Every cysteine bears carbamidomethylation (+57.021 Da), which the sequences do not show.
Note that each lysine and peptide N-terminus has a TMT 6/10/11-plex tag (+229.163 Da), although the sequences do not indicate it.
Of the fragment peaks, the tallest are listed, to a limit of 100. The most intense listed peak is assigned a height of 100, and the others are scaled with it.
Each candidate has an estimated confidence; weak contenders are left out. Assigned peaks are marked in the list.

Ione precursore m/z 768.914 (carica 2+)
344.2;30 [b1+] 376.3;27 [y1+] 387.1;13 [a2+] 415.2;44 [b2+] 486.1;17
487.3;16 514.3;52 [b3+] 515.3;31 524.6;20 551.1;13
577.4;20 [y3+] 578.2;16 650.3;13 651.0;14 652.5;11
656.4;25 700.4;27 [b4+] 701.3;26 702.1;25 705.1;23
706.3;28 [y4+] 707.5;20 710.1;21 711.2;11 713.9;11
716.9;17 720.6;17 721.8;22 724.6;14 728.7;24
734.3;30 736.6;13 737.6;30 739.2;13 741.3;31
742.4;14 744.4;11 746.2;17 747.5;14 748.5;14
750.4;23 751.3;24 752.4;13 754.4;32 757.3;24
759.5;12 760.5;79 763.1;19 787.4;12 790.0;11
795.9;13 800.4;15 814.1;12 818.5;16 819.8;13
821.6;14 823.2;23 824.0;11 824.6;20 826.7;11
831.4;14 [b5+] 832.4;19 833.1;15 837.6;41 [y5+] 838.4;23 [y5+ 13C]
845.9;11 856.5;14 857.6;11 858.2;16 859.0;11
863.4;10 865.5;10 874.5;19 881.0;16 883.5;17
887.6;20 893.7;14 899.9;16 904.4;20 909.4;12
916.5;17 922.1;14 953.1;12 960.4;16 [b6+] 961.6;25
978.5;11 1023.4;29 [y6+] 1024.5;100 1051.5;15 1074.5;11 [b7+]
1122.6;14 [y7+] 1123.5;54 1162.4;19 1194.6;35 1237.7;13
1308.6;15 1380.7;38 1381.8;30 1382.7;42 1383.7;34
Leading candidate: NAVWMENSK
Conf.: 99%
Calculated monoisotopic mass: 1535.8172 Da
Intensity explained: 18%
Protein match: Acyl-coenzyme A thioesterase 9, mitochondrial (ACOT9, Q9Y305)
Organism: Homo sapiens
Neutral mass: 1535.813 Da
Cleavage: one end was not made by the enzyme
Order not shown by the fragments: none

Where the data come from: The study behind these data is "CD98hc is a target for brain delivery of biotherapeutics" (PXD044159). Source organism: Homo sapiens. The protease used was trypsin. Mass spectrometer Orbitrap Fusion, fragmentation CID. Fragment tolerance: 0.5 m/z.